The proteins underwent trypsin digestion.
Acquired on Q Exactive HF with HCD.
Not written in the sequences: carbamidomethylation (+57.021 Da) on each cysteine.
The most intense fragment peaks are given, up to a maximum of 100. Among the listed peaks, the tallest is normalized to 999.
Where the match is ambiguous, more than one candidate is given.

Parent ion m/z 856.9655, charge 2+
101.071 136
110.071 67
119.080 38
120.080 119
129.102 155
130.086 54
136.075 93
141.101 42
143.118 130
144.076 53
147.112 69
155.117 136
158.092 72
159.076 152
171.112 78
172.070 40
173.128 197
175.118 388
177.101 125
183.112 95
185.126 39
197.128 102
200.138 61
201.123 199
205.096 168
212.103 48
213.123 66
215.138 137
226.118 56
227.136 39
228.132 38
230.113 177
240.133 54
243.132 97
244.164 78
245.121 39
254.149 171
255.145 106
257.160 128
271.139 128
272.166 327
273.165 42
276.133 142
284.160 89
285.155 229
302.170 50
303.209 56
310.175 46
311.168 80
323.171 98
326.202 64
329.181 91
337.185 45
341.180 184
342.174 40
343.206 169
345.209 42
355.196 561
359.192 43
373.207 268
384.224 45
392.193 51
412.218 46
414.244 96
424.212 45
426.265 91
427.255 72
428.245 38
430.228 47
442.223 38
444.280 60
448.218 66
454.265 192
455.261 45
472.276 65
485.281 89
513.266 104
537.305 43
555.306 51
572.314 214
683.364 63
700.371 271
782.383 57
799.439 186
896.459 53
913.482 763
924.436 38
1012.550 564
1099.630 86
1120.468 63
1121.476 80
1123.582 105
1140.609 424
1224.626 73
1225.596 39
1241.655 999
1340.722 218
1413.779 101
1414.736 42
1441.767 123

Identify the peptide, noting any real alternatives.
TGITVTQVNVQSAAAPR
Confidence in the match: 99%

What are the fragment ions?
mz,ion
175.118,y1
343.206,y3
414.244,y4
485.281,y5
572.314,y6
700.371,y7
799.439,y8
913.482,y9
1012.550,y10
1140.609,y11
1241.655,y12
1340.722,y13
159.076,b2
373.207,b4
472.276,b5
1441.767,b15
158.092,y1-NH3
255.145,y2-NH3
896.459,y9-NH3
1123.582,y11-NH3
1224.626,y12-NH3
254.149,b3-H2O
355.196,b4-H2O
454.265,b5-H2O
555.306,b6-H2O
683.364,b7-H2O
244.164,a3
444.280,a5
143.118,internal GI-CO
171.112,internal GI
173.128,internal TV-CO
183.112,internal TV-H2O
197.128,internal IT-H2O
200.138,internal QV-CO
201.123,internal TV
212.103,internal TQ-H2O
215.138,internal IT
228.132,internal QV
230.113,internal TQ
240.133,internal AAP
284.160,internal TVT-H2O
302.170,internal TVT
311.168,internal AAAP
329.181,internal VTQ
342.174,internal QVN
430.228,internal TVTQ
101.071,imm(Q)